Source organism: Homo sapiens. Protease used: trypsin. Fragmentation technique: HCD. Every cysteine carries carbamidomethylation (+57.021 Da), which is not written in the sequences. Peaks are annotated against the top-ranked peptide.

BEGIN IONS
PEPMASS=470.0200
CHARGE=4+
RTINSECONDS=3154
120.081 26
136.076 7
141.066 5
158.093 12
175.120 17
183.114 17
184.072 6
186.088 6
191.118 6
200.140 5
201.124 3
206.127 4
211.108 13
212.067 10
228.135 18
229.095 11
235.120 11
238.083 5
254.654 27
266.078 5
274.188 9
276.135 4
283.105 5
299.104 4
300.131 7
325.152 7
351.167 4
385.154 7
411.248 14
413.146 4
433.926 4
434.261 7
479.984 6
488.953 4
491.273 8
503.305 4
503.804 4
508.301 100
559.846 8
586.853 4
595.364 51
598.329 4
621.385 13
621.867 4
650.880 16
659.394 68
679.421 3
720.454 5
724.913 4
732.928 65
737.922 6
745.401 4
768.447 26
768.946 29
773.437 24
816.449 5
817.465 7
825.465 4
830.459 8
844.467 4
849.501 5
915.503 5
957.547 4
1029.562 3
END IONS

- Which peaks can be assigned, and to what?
  y1 175.120 | y2 274.188 | y3 411.248 | y3²⁺ 206.127 | y4 508.301 | y4²⁺ 254.654 | y5 621.385 | y6 720.454 | y7 849.501 | y8²⁺ 503.305 | y9²⁺ 559.846 | y10²⁺ 595.364 | y11²⁺ 659.394 | y12²⁺ 732.928 | y12³⁺ 488.953 | y13²⁺ 768.447 | y14²⁺ 825.465 | b2 228.135 | y1-NH3 158.093 | y4-NH3 491.273 | y10-NH3²⁺ 586.853 | y11-NH3²⁺ 650.880 | b2-NH3 211.108 | b3-NH3 325.152 | b13-H2O²⁺ 724.913 | a2 200.140 | internal NA 186.088 | internal NN 229.095 | internal PH 235.120 | internal FQ 276.135 | internal NNA 300.131 | immonium F 120.081 | y8²⁺ M+1 503.804 | y13²⁺ M+1 768.946

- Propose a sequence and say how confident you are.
  LNNAFQALREVIPHVR
Reliability: 99%

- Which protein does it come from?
  Class A basic helix-loop-helix protein 15 (BHLHA15, Q7RTS1), residues 91 to 106.

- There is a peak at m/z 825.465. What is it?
  The annotation at m/z 825.465 is y14²⁺, which stands for the last 14 residues (NAFQALREVIPHVR), charge 2+.